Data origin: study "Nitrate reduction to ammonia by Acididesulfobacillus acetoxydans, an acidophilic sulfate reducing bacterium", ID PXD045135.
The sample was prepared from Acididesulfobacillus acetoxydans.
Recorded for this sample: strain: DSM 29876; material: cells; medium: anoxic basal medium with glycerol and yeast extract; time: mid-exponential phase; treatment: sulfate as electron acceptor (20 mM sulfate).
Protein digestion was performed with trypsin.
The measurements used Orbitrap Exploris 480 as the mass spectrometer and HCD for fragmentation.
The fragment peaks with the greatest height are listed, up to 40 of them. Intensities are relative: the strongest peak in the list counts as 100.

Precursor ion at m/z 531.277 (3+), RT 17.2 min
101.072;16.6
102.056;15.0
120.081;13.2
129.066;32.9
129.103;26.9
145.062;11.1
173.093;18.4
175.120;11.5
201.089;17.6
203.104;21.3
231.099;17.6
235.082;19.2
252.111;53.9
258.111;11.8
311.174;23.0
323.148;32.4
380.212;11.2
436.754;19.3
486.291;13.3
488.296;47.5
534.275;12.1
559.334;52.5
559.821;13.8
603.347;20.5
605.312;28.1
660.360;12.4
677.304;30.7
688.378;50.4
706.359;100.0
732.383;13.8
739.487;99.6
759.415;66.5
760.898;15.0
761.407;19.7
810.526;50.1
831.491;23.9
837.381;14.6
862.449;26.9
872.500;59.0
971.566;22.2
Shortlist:
1) AGSGNSFVLAEAGAGRK | 0.90
Chemical formula: C67H110N22O23; Theoretical neutral mass: 1590.8114 Da; Intensity explained: 48%; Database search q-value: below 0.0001; Source protein: 2Fe-2S ferredoxin-type iron-sulfur binding domain protein (DEACI_0771, A0A8S0XXD4); Species: Acididesulfobacillus acetoxydans; Stretches of unproven order: S3-G4, N5-S6, G13-K17
Fragment ions:
* 101.072 = a2
* 102.056 = imm. E
* 120.081 = imm. F
* 129.066 = b2
* 129.103 = y1-18
* 145.062 = int GS
* 173.093 = int AE-28
* 201.089 = int AE
* 258.111 = int EAG
* 380.212 = y8(2+)
* 436.754 = y9(2+)
* 486.291 = y10(2+)
* 488.296 = y5
* 559.334 = y6
* 559.821 = y11(2+)
* 660.360 = y13(2+)
* 688.378 = y7
* 732.383 = y15(2+)
* 759.415 = y8
* 760.898 = y16(2+)
* 872.500 = y9
* 971.566 = y10